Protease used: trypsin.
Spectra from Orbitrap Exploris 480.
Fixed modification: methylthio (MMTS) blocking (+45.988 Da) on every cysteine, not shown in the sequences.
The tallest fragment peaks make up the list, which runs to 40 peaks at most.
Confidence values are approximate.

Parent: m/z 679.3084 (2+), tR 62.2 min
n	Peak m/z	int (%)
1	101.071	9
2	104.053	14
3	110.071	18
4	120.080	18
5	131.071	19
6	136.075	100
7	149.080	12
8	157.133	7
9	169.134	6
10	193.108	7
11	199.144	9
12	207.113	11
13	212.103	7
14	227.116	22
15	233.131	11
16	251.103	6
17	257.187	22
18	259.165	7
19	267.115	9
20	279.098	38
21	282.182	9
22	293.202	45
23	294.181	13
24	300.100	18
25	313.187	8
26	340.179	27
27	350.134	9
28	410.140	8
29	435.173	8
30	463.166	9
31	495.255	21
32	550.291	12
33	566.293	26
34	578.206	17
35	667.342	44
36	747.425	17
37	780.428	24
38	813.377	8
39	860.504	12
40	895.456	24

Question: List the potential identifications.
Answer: (-17.03)-QGMYDLTASNFK (very strong, 99%)

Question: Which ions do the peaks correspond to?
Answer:
ion	m/z
immonium Q	101.071
immonium M	104.053
immonium F	120.080
immonium Y	136.075
YD-28 internal	251.103
YD internal	279.098
y_2	294.181
b_3	300.100
MYD internal	410.140
a_4	435.173
b_4	463.166
y_4	495.255
y_5	566.293
y_6	667.342
y_7	780.428
y_8	895.456

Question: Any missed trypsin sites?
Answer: No missed sites.

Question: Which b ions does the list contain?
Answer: b3 and b4.

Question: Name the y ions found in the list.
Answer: y2, y4, y5, y6, y7 and y8.

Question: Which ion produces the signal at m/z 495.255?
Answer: m/z 495.255 is labelled y_4, which refers to the last 4 residues (SNFK), charge 1+.